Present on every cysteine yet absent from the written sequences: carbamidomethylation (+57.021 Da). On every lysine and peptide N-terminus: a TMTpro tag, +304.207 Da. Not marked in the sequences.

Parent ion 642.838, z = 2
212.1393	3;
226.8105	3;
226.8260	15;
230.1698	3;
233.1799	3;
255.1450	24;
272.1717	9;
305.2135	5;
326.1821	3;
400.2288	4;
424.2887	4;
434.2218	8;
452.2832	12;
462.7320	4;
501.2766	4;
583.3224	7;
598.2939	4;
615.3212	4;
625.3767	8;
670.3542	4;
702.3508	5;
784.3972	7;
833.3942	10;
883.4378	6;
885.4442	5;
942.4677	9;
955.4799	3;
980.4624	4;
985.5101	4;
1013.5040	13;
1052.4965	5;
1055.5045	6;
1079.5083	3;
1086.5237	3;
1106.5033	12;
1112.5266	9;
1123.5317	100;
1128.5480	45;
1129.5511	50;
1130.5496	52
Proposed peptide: FMSNTGAPR
Posterior probability: 99%
Share of listed intensity explained: 28%
Taxon: Bdellovibrio bacteriovorus
Measured neutral mass: 1283.661 Da
Ion assignments: y2-NH3 = 255.15 | y2 = 272.17 | cleaved tag = 305.21 | y3-NH3 = 326.18 | y4 = 400.23 | a1 = 424.29 | b1 = 452.28 | y5 = 501.28 | b2 = 583.32 | y6-NH3 = 598.29 | y6 = 615.32 | b3 = 670.35 | y7 = 702.35 | b4 = 784.40 | y8 = 833.39 | b5 = 885.44 | b6 = 942.47 | a7 = 985.51 | b7 = 1013.50

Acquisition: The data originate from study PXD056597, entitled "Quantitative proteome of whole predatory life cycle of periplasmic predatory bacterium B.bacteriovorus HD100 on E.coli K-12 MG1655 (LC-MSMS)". The sample originates from Bdellovibrio bacteriovorus HD100. Recorded for this sample: strain: HD100 and K-12 MG1655; material: cell pellet; genotype: wild type; medium: Ca/HEPES buffer. The protein sample was treated with trypsin for digestion. Instrument: Orbitrap Fusion Lumos.